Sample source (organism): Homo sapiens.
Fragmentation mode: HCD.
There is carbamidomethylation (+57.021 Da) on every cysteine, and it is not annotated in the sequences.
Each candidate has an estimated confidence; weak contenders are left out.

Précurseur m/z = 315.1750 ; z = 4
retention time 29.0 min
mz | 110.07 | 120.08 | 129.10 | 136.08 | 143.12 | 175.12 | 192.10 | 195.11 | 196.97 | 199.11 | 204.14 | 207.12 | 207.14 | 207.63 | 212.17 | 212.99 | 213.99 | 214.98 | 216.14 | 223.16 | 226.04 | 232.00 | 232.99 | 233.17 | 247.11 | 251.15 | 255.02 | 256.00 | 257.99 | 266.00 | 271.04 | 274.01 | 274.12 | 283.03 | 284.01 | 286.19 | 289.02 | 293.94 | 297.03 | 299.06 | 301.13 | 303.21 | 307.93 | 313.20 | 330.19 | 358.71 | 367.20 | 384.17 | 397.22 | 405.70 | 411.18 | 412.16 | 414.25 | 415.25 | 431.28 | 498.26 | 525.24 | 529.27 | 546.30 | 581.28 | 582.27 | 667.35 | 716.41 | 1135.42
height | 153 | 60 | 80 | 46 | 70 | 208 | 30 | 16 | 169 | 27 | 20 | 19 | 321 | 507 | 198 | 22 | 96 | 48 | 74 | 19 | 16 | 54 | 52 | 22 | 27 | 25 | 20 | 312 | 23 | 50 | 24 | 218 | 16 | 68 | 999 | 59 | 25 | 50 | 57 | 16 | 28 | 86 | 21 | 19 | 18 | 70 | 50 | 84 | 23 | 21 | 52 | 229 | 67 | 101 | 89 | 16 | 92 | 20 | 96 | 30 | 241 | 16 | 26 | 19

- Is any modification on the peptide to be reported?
  None.

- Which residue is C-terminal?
  That is arginine (R).

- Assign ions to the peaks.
  m/z 175.12: y1
m/z 303.21: y2
m/z 431.28: y3
m/z 216.14: y3(2+)
m/z 546.30: y4
m/z 330.19: y5(2+)
m/z 716.41: y6
m/z 358.71: y6(2+)
m/z 415.25: y7(2+)
m/z 286.19: y2-NH3
m/z 414.25: y3-NH3
m/z 207.63: y3-NH3(2+)
m/z 529.27: y4-NH3
m/z 274.12: b2-H2O
m/z 411.18: b3-H2O
m/z 412.16: b3-NH3
m/z 525.24: b4-NH3
m/z 581.28: b5-H2O
m/z 582.27: b5-NH3
m/z 110.07: immonium H
m/z 136.08: immonium Y

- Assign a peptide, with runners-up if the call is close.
  QYHLGLDQKR
Conf.: firm, 99%

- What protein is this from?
  Beta-glucuronidase (GUSB, P08236), residues 568 to 577.

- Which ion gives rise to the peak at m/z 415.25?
  m/z 415.25 is y7(2+): the last 7 residues (LGLDQKR), charge 2+.

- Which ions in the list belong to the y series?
  y1, y2, y3, y4, y5, y6 and y7.

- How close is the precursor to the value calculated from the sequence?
  Theory gives m/z 315.1729; the error is then +6.6 ppm.